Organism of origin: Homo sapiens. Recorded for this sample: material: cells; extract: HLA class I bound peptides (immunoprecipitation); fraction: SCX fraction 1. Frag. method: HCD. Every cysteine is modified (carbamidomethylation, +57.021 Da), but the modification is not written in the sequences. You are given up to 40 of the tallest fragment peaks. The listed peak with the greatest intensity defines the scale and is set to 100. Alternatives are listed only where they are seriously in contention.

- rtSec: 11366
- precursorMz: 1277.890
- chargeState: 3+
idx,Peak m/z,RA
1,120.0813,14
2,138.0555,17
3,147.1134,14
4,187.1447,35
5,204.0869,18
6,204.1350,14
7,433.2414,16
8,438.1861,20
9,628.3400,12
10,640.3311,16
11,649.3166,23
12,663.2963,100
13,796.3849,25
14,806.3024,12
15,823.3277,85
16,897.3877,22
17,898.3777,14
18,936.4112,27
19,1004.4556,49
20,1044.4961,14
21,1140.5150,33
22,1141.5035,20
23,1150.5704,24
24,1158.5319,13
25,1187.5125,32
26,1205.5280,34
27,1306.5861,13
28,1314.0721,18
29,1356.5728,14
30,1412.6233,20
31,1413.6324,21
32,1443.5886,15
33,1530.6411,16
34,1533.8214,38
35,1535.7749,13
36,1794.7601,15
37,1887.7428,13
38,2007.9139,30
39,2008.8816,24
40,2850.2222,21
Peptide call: VGSQGSDLDSSATPIN[Deamidated]TVDVNNESSSEGFICPQCMK (toss-up, 55%) / VGSQGSDLDSSATPINTVDVN[Deamidated]NESSSEGFICPQCMK (long shot, 15%) / VGSQGSDLDSSATPINTVDVNN[Deamidated]ESSSEGFICPQCMK (long shot, 15%)
Protein's organism: Homo sapiens; Precursor neutral mass: 3830.648 Da
Peak labels, taking the likeliest candidate: 120.0813 = Imm-F; 147.1134 = y1; 438.1861 = y3; 663.2963 = y5; 806.3024 = y6-17; 823.3277 = y6; 936.4112 = y7; 1140.5150 = y9; 1187.5125 = b13-18; 1205.5280 = b13; 1314.0721 = y23(2+); 1356.5728 = y11; 1443.5886 = y12; 1530.6411 = y13; 1794.7601 = y33(2+); 1887.7428 = y16